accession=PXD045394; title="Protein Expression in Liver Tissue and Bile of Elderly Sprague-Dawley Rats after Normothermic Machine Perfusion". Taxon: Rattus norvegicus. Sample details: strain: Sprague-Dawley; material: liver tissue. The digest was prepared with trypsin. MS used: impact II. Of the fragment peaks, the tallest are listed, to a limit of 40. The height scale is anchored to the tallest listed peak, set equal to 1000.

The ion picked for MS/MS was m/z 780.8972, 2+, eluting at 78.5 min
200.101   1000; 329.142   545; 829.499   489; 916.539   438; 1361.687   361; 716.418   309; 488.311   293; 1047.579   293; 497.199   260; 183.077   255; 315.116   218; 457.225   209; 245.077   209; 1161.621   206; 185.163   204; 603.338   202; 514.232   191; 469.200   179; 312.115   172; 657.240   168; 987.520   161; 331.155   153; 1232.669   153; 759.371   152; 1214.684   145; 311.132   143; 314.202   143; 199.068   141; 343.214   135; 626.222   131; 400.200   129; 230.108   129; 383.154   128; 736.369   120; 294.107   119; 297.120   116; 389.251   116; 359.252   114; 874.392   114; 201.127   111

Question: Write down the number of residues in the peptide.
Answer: Number of residues: 14.

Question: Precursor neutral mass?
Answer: Subtract 1.00728 from the m/z and multiply the result by 2: 1559.780 Da.

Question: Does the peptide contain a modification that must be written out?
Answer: The answer is no.

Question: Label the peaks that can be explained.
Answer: {"b2": 200.101, "b3": 329.142, "y7": 829.499, "y8": 916.539, "y12": 1361.687, "y6": 716.418, "y4": 488.311, "y9": 1047.579, "b5-NH3": 497.199, "b2-NH3": 183.077, "internal DE": 245.077, "y10": 1161.621, "y5": 603.338, "b5": 514.232, "b3-NH3": 312.115, "y11": 1232.669, "b3-H2O": 311.132, "b4-NH3": 383.154, "y13-H2O²⁺": 736.369}

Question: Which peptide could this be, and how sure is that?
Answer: {"AQEANMSLLDEVLK": 0.99}

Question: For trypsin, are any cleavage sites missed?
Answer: None were missed.